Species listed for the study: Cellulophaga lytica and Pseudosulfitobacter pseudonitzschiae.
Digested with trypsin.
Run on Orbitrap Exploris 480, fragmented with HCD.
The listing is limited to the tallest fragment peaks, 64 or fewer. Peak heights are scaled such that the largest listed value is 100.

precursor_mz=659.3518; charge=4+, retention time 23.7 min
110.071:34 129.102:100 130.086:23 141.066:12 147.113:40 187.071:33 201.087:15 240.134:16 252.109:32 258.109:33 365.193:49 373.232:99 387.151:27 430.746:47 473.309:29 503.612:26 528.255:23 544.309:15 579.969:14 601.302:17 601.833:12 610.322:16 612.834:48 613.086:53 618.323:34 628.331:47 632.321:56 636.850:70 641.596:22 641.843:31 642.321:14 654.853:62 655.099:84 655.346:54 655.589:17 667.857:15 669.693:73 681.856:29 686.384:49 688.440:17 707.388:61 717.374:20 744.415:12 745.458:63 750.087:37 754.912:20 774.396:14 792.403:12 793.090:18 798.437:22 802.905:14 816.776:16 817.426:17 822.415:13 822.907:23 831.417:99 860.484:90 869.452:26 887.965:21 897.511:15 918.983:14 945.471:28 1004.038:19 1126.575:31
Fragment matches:
imm(H) 110.07
y1-18 129.10
y1-17 130.09
y1 147.11
b2 187.07
int AE 201.09
b3 258.11
y7^2 373.23
b4 387.15
y8^2 430.75
y4 473.31
y15^3 503.61
y11^2 544.31
y17^3 579.97
b6-18 610.32
y24^4 612.83
y24^4 isotope 613.09
b6 628.33
b12^2 632.32
y13^2 636.85
y25^4 641.60
y25^4 isotope 641.84
prec-18^4 654.85
prec-17^4 655.10
prec-17^4 isotope 655.35
y20^3 669.69
b13^2 681.86
y14^2 686.38
y6 688.44
y21^3 707.39
b14^2 717.37
y7 745.46
y22^3 750.09
y15^2 754.91
b15^2 774.40
b24^3 792.40
b8 798.44
b16^2 802.91
y24^3 816.78
b17-18^2 822.42
b17-17^2 822.91
b17^2 831.42
y8 860.48
y17^2 869.45
b18^2 887.97
b9 897.51
y18^2 918.98
b19^2 945.47
y20^2 1004.04
b11 1126.58
Proposed sequence: ADAEKLGLVNDHVANGGLDGSKVNLK 0.99
Mods: none
Chemical formula: C112H188N34O39
Theoretical neutral mass: 2633.3773 Da
Precursor mass error: +0.3 ppm
Bond coverage: 21 of 25
Protein match: 4Fe-4S ferredoxin iron-sulfur binding domain-containing protein (Celly_1857, F0RCI3)
Organism: Cellulophaga lytica
Observed mass: 2633.378 Da